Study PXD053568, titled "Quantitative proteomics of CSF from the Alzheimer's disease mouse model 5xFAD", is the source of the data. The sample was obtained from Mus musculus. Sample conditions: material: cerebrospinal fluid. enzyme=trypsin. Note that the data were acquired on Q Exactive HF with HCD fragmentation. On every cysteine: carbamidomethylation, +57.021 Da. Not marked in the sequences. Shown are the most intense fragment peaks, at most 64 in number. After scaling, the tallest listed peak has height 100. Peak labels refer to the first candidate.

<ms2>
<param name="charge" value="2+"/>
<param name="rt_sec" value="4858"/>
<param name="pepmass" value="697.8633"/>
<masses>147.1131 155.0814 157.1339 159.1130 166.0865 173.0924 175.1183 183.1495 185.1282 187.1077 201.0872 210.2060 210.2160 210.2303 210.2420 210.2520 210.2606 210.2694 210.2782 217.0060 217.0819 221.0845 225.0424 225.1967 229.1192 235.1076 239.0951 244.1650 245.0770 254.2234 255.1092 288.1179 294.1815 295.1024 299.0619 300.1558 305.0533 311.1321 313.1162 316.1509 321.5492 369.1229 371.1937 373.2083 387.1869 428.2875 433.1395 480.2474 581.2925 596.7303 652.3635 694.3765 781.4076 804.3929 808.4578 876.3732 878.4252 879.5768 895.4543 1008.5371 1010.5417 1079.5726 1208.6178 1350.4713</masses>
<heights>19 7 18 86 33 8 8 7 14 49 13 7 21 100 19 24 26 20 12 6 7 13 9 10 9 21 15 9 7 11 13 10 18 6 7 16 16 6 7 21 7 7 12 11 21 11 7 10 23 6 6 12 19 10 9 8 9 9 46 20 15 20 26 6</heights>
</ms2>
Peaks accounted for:
147.1131  y1
159.1130  a2
187.1077  b2
288.1179  int(TGE)
294.1815  y2
300.1558  int(VEA)
316.1509  b3
387.1869  b4
480.2474  y4
581.2925  y5
694.3765  y6
781.4076  y7
878.4252  y8-NH3
895.4543  y8
1008.5371  y9
1079.5726  y10
1208.6178  y11
Peptide call: SVEALNSLTGEFK (confident, 99%)
Chemical formula: C61H99N15O22
Calculated monoisotopic mass: 1393.7089 Da
Precursor error: +2.2 ppm
Backbone bonds with an ion: 10 of 12
Protein match: Creatine kinase M-type (Ckm, P07310)
Location: 158-170
Protein's organism: Mus musculus
Neutral mass: 1393.712 Da